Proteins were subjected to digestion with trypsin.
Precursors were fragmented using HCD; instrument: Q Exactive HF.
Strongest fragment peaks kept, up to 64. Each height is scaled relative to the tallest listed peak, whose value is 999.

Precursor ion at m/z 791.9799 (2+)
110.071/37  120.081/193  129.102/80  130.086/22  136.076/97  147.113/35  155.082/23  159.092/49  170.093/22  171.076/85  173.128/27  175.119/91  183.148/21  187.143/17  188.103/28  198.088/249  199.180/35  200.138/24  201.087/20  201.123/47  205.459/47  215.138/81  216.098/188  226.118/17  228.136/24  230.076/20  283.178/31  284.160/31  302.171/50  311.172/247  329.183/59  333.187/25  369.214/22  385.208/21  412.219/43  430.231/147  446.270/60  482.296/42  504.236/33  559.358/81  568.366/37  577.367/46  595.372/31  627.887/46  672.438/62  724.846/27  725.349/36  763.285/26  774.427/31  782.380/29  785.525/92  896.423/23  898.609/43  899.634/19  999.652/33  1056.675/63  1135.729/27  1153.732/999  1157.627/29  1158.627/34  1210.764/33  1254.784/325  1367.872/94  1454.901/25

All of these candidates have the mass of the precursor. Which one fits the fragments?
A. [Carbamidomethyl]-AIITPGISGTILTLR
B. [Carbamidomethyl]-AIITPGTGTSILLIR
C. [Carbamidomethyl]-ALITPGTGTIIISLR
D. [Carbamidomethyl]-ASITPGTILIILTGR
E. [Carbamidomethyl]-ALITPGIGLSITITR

Candidate D. The b and y ions that match come to 2 for A, 2 for B, 2 for C, 18 for D and 2 for E.

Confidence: strong
Interpreted peaks: 1153.732 [y11], 1254.784 [y12], 198.088 [b2-H2O], 311.172 [b3-H2O], 216.098 [b2], 430.231 [b4], 1367.872 [y13], 785.525 [y7], 175.119 [y1], 215.138 [int IT], 559.358 [y5], 1056.675 [y10], 672.438 [y6], 446.270 [y4], 329.183 [b3], 302.171 [int SIT], 201.123 [int SI], 627.887 [y12(2+)], 577.367 [y11(2+)], 412.219 [b4-H2O], 898.609 [y8], 482.296 [int PGTIL], 568.366 [y11-H2O(2+)], 999.652 [y9], 284.160 [int SIT-H2O], 188.103 [a2], 173.128 [int SI-CO], 1135.729 [y11-H2O], 1454.901 [y14], 333.187 [y3], 155.082 [int PG], 369.214 [int ITPG], 187.143 [int IT-CO]